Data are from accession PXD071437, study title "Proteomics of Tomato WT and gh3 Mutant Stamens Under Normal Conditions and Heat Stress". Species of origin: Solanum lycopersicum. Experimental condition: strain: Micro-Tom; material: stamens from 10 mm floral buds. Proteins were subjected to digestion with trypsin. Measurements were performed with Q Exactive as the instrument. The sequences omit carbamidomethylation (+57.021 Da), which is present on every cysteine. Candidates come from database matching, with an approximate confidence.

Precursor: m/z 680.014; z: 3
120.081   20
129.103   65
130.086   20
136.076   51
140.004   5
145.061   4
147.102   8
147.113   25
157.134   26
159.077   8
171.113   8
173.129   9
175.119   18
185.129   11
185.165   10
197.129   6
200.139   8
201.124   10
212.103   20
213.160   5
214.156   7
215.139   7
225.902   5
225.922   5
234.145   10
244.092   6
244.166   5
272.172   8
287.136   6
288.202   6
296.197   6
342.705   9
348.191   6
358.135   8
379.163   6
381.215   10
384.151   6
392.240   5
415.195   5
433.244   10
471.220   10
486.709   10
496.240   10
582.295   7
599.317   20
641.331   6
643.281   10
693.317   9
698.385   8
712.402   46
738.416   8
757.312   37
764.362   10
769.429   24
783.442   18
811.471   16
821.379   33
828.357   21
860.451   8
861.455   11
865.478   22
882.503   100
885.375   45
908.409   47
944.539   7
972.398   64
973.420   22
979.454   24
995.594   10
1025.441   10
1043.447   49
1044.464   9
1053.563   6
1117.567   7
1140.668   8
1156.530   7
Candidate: IKNENIVAIASGANM[Oxidation]DFSK
Assignment confidence: high
Mods: oxidation on M15
Molecular formula: C87H144N24O30S
Calculated mass: 2037.0201 Da
From protein: Threonine dehydratase 2 biosynthetic, chloroplastic (TD2, P25306)
Position in protein: 386-404
Order not fixed by the main ion series: I1-N5
Labelled peaks: 147.11 -> y1, 234.15 -> y2, 381.22 -> y3, 496.24 -> y4, 643.28 -> y5, 757.31 -> y6, 379.16 -> y6++, 828.36 -> y7, 885.38 -> y8, 972.40 -> y9, 486.71 -> y9++, 1043.45 -> y10, 1156.53 -> y11, 599.32 -> b5, 712.40 -> b6, 811.47 -> b7, 882.50 -> b8, 995.59 -> b9, 698.39 -> b14++, 129.10 -> y1-H2O, 130.09 -> y1-NH3, 693.32 -> y6-CH4SO, 764.36 -> y7-CH4SO, 821.38 -> y8-CH4SO, 908.41 -> y9-CH4SO, 979.45 -> y10-CH4SO, 1025.44 -> y10-H2O, 582.30 -> b5-NH3, 348.19 -> b6-NH3++, 865.48 -> b8-NH3, 433.24 -> b8-NH3++, 145.06 -> int SG, 157.13 -> int AI-CO, 159.08 -> int AS, 171.11 -> int VA, 185.13 -> int AI, 185.17 -> int IV-CO, 213.16 -> int IV, 244.09 -> int NE, 287.14 -> int ASGA, 358.14 -> int NEN, 471.22 -> int NENI, 120.08 -> imm(F)